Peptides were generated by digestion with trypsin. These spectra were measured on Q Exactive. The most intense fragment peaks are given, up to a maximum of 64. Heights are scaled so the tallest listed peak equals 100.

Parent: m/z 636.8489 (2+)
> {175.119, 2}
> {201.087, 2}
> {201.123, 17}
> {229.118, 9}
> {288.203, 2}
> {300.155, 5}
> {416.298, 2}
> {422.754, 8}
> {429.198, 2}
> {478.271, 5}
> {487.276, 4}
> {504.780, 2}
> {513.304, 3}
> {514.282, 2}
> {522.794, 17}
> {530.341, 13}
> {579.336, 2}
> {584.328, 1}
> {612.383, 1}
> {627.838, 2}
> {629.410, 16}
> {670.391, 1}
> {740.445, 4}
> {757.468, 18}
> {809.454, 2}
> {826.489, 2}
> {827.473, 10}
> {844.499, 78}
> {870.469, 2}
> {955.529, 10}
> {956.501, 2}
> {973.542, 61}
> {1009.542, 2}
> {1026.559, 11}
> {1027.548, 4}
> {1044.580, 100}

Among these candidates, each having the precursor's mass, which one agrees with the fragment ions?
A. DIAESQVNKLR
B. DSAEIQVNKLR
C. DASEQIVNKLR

A, that is, DIAESQVNKLR.

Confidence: 99%
Annotation:
1044.580 y9+
844.499 y7+
973.542 y8+
757.468 y6+
201.123 a2+
522.794 y9++
629.410 y5+
530.341 y4+
955.529 y8-H2O+
827.473 y7-NH3+
229.118 b2+
422.754 y7++
478.271 y8-H2O++
300.155 b3+
1027.548 y9-NH3+
487.276 y8++
740.445 y6-NH3+
416.298 y3+
579.336 y10++
201.087 internal-AE
429.198 b4+
826.489 y7-H2O+
514.282 y9-NH3++
627.838 parent-H2O++
175.119 y1+
288.203 y2+
612.383 y5-NH3+